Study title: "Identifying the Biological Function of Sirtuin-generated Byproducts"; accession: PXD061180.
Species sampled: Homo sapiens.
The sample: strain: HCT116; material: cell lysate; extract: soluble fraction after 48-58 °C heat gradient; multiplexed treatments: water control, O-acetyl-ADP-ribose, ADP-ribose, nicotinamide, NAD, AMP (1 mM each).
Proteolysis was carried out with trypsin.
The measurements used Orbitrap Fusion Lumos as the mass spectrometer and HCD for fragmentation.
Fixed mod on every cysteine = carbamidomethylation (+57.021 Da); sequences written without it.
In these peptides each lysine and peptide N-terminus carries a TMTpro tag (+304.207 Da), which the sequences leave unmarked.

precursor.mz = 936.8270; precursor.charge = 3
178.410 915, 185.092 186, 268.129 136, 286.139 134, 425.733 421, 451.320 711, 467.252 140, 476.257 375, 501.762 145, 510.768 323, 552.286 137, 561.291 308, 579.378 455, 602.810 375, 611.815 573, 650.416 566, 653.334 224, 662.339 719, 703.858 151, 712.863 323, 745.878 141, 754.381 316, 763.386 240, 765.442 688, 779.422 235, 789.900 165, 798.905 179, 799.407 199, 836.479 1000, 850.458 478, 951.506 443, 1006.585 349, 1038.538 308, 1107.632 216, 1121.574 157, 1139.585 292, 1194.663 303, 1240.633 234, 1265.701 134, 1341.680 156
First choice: GTTTNATSTTTTTASTAVADAQK
Confidence in the match: 99%
Elemental formula: C103[13C]14H200N28[15N]4O46; Theoretical neutral mass: 2807.4646 Da; Precursor mass error: -1.9 ppm; Matched intensity: 51%; Cleavages seen: 16 of 22; Measured neutral mass: 2807.459 Da
Peak assignments:
  286.139 VAD internal
  451.320 y1
  579.378 y2
  650.416 y3
  765.442 y4
  779.422 b5
  836.479 y5
  850.458 b6
  951.506 b7
  1006.585 y7
  1038.538 b8
  1107.632 y8
  1121.574 b9-H2O
  1139.585 b9
  1194.663 y9
  1240.633 b10
  1265.701 y10
  1341.680 b11